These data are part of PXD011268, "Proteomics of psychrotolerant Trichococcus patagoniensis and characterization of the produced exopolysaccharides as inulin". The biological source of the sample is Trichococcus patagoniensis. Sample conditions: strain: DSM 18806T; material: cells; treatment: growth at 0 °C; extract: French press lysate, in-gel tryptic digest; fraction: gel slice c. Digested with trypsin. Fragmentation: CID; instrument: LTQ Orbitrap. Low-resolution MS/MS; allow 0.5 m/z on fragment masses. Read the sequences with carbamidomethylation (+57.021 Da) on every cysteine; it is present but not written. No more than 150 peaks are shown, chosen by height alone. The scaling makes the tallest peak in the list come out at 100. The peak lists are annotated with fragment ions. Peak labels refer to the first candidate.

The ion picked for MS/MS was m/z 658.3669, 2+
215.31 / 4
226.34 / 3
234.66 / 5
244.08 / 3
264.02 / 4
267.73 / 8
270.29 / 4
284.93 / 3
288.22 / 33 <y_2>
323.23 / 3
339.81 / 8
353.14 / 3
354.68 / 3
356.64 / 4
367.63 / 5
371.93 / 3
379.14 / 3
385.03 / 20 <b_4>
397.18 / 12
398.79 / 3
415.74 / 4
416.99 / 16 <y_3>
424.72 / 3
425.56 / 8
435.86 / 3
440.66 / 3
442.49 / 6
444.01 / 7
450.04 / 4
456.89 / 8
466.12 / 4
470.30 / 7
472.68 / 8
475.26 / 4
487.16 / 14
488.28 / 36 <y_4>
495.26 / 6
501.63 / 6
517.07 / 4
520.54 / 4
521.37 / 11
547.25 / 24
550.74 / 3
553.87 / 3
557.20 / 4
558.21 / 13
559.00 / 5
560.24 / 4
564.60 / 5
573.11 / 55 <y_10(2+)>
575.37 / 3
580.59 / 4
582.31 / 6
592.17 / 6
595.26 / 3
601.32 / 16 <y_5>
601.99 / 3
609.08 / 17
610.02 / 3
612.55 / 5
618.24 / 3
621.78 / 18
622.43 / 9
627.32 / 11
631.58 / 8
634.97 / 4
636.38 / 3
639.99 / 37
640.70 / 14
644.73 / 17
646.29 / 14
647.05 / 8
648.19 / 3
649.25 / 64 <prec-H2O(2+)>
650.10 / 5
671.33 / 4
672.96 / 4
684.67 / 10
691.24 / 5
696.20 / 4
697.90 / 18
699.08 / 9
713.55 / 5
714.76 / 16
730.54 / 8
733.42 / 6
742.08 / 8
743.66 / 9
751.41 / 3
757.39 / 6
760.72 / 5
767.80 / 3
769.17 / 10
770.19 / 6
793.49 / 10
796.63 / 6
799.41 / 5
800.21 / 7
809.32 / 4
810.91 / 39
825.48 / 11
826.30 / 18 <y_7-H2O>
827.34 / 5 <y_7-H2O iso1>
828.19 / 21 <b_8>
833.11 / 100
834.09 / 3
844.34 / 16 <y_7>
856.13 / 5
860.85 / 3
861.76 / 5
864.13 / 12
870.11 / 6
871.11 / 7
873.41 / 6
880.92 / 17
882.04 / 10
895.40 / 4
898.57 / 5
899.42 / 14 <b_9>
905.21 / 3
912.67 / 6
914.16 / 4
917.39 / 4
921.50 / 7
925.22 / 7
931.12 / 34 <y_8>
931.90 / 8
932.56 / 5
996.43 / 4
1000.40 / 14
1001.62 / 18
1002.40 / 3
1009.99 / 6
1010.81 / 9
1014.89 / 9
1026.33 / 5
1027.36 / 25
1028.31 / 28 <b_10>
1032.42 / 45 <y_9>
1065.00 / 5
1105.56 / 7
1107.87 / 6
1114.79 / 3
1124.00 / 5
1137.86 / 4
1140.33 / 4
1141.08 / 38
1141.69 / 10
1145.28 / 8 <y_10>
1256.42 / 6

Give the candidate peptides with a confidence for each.
1. GLLTSNEIAEIR, almost certain, 99%

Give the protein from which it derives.
Putative zinc finger/helix-turn-helix YgiT family protein (C8U37_10252, A0A2T5IQ58), residues 80 to 91.